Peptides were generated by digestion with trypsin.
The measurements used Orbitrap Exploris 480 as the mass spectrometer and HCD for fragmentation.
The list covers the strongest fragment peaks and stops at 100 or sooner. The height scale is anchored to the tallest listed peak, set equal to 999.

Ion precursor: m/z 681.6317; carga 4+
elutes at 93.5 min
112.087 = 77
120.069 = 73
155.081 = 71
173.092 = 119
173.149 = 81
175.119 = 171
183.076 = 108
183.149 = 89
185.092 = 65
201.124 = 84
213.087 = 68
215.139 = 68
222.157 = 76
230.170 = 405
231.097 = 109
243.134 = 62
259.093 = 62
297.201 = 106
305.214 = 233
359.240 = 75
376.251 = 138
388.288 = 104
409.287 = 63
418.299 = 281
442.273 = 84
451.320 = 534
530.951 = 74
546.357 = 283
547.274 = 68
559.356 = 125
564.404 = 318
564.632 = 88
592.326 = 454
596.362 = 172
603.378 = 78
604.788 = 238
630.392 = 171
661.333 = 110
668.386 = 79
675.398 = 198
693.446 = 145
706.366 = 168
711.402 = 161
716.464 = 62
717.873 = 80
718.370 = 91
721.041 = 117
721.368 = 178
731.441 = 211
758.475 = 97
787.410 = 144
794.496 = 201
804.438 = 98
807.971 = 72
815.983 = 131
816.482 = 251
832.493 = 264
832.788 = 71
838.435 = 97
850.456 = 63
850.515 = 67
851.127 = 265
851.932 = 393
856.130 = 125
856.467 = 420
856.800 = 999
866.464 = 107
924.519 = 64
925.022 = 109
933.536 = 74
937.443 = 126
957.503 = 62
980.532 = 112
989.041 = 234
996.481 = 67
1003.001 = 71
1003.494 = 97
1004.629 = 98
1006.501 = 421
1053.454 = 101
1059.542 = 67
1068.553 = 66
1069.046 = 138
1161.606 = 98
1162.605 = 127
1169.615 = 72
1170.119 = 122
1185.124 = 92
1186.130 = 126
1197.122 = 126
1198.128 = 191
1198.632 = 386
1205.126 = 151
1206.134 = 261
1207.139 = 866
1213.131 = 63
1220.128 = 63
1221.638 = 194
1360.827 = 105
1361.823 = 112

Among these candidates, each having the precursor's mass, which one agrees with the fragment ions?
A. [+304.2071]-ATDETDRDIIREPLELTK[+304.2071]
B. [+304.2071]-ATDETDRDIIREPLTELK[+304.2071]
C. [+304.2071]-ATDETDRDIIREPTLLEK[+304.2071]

Answer: B

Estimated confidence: confident, 99%
Explained peaks:
- 112.087: Imm-R-NH3
- 305.214: whole tag
- 376.251: b1
- 451.320: y1
- 530.951: b11(3+)
- 547.274: b7(2+)
- 564.404: y2
- 592.326: b3
- 596.362: y12(3+)
- 604.788: b8(2+)
- 661.333: b9(2+)
- 668.386: y14(3+)
- 693.446: y3
- 711.402: y15(3+)
- 717.873: b10(2+)
- 718.370: b10(2+) M+1
- 721.368: b4
- 758.475: y10(2+)
- 787.410: b11-NH3(2+)
- 794.496: y4
- 815.983: y11(2+)
- 816.482: y11(2+) M+1
- 851.932: b12-NH3(2+)
- 937.443: b6
- 1004.629: y6